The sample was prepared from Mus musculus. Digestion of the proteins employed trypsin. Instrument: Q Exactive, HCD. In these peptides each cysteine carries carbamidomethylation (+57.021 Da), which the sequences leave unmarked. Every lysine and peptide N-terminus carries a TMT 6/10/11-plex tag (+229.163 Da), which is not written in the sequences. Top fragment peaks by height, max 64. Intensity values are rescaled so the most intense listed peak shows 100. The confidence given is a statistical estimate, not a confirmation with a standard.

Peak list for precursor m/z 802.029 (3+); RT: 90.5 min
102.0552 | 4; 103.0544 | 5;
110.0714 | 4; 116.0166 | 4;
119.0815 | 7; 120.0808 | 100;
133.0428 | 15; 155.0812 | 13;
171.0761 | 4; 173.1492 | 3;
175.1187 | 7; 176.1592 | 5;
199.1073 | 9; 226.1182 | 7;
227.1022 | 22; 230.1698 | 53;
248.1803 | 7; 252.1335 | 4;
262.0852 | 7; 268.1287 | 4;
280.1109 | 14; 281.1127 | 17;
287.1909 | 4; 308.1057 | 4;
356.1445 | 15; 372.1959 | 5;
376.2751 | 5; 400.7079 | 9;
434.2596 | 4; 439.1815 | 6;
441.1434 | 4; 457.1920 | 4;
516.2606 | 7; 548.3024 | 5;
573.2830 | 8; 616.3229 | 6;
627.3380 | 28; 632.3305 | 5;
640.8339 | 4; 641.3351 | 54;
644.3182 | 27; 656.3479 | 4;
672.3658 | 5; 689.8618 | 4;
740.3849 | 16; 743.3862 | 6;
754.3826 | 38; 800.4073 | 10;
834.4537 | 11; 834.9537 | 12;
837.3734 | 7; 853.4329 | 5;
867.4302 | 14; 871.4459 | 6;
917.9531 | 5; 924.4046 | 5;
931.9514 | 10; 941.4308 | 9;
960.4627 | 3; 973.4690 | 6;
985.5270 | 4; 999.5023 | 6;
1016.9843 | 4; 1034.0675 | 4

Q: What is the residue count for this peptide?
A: A total of 16 residues.

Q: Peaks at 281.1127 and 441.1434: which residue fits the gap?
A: Observed 160.0307, residue mass 160.0306, matched to cysteine (C) with carbamidomethylation.

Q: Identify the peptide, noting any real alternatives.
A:
- GFNCESKPEPEETCFD 99%

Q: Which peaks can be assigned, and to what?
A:
imm E: 102.0552
imm F: 120.0808
imm C(cam): 133.0428
tag ion: 230.1698
y2: 281.1127
b1: 287.1909
int EPE: 356.1445
b2: 434.2596
y3: 441.1434
int PEET: 457.1920
b3: 548.3024
b7-H2O++: 632.3305
b7++: 641.3351
b8++: 689.8618
b9++: 754.3826
b5: 837.3734
b11++: 867.4302
b6: 924.4046
b12++: 931.9514
b13-H2O++: 973.4690